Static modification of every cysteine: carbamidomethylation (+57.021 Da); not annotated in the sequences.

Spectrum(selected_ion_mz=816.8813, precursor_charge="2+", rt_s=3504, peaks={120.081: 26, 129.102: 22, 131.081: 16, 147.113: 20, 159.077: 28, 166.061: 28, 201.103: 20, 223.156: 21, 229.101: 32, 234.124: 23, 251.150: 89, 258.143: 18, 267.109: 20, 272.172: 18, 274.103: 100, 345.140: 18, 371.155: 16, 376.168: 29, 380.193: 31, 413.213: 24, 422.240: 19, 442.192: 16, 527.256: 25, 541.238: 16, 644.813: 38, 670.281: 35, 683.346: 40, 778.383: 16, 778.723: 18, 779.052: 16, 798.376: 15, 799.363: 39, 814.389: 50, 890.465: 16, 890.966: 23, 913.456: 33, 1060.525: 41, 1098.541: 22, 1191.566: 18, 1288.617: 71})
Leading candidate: SADAPMFVMGVNHEK
Est. probability: 0.99
Chemical formula: C70H109N19O22S2
Monoisotopic mass: 1631.7436 Da
Precursor mass error: +2.7 ppm
Backbone bonds with an ion: 11 of 14
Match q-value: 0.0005
Protein match: Glyceraldehyde-3-phosphate dehydrogenase (GAPDH, P04406)
Location: 125-139
Protein's organism: Homo sapiens
Measured neutral mass: 1631.748 Da
Termini: one end was not made by the enzyme
Order not shown by the fragments: S1-A2, G10-V11, H13-E14
Identified fragments:
immonium F: 120.081
y1-H2O: 129.102
a2: 131.081
y1: 147.113
b2: 159.077
int(PM-CO): 201.103
int(PM): 229.101
y2-H2O: 258.143
int(HE): 267.109
b3: 274.103
b4: 345.140
int(PMF): 376.168
y3: 413.213
b5: 442.192
y4: 527.256
y11 2+: 644.813
y6: 683.346
y7: 814.389
y8: 913.456
y9: 1060.525
y10: 1191.566
y11: 1288.617

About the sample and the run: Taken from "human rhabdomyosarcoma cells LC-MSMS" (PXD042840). The sample was prepared from Homo sapiens. Sample details: strain: RD cell line; EV-A71 strain H; material: cells; medium: DMEM with 2% FBS; treatment: EV-A71 infection + Pien Tze Huang; dose: 20 µg/mL Pien Tze Huang; MOI 0.01; time: 24 h. The digest was prepared with trypsin. Data were collected with HCD fragmentation on Q Exactive HF.